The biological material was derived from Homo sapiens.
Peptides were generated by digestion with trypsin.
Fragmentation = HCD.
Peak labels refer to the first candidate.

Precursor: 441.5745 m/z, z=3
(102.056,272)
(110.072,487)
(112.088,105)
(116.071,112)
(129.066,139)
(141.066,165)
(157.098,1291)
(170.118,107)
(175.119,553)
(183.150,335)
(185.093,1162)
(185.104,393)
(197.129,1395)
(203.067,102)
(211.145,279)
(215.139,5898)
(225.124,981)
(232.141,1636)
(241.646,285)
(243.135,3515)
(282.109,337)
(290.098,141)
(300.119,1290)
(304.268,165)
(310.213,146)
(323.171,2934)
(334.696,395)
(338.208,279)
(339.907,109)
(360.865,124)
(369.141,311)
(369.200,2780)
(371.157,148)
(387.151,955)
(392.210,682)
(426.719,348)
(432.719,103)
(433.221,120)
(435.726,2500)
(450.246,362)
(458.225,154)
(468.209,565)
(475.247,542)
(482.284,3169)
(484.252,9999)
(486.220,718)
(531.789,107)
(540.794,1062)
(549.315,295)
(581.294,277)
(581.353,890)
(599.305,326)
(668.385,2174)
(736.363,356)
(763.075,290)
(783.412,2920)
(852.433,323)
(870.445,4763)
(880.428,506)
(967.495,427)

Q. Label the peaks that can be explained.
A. 175.119 y1, 232.141 y2, 369.200 y3, 185.104 y3^2, 482.284 y4, 241.646 y4^2, 581.353 y5, 668.385 y6, 334.696 y6^2, 783.412 y7, 392.210 y7^2, 870.445 y8, 435.726 y8^2, 967.495 y9, 484.252 y9^2, 323.171 y9^3, 540.794 y10^2, 360.865 y10^3, 243.135 b2, 852.433 y8-H2O, 426.719 y8-H2O^2, 475.247 y9-H2O^2, 531.789 y10-H2O^2, 225.124 b2-H2O, 338.208 b3-H2O, 102.056 a1, 215.139 a2, 157.098 int PS-CO, 183.150 int LP-CO, 185.093 int PS, 203.067 int SD, 211.145 int LP, 282.109 int PSD-H2O, 290.098 int SDS, 300.119 int PSD, 387.151 int PSDS, 486.220 int PSDSV, 599.305 int PSDSVL, 110.072 imm(H), 112.088 imm(R-NH3)

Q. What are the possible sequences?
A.
- ELLPSDSVLHGR (prob. 99%)